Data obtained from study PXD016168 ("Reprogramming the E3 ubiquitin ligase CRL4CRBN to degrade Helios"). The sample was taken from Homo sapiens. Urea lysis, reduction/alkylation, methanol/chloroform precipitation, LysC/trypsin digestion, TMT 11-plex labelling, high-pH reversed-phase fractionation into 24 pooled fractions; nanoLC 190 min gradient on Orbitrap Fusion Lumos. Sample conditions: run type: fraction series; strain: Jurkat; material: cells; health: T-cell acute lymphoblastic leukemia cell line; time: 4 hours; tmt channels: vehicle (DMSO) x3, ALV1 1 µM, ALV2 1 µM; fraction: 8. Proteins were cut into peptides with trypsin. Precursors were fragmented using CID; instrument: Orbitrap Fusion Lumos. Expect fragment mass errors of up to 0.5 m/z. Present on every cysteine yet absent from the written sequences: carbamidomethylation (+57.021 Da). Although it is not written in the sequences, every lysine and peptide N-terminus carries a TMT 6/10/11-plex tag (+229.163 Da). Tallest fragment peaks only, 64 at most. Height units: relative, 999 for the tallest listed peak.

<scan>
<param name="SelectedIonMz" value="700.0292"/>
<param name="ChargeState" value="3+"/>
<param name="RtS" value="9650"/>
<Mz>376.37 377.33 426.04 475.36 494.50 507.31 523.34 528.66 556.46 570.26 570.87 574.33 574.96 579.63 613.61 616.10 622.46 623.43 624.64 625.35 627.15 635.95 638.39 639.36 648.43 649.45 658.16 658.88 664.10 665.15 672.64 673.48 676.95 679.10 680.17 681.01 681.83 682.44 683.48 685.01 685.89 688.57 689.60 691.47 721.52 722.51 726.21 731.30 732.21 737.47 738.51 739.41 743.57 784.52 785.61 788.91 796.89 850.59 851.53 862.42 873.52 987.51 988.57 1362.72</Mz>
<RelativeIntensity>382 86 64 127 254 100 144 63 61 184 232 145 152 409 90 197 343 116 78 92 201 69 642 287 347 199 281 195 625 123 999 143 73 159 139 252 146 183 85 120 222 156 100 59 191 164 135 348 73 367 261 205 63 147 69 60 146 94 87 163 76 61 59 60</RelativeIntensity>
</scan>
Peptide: SW[+31.9898]LPQNCTLVDM[+15.9949]K (0.85); alternatively another sequence or form (0.15)
Modified residues: dioxidation on W2 and oxidation on M12
Elemental formula: C85[13C]8H150N20[15N]2O28S2
Matched intensity: 41%
Cleavages seen: 9 of 12
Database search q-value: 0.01
Protein: Bifunctional phosphoribosylaminoimidazole carboxylase/phosphoribosylaminoimidazole succinocarboxamide synthetase (PAICS, P22234)
Position in protein: 179-191
Protein's organism: Homo sapiens
Precursor neutral mass: 2097.066 Da
Stretches of unproven order: S1-L3, P4-Q5
Labelled peaks: y1 = 376.37; y2 = 523.34; y3 = 638.39; y4 = 737.47; y5 = 850.59; y5^2+ = 426.04; y7^2+ = 556.46; y8^2+ = 613.61; y10^2+ = 726.21; b3 = 648.43; b5 = 873.52; b6 = 987.51; b6^2+ = 494.50; b7^2+ = 574.33; b10^2+ = 731.30; b8-H2O^2+ = 616.10; b9-H2O^2+ = 672.64; a2 = 507.31; y1 13C = 377.33; y3 13C = 639.36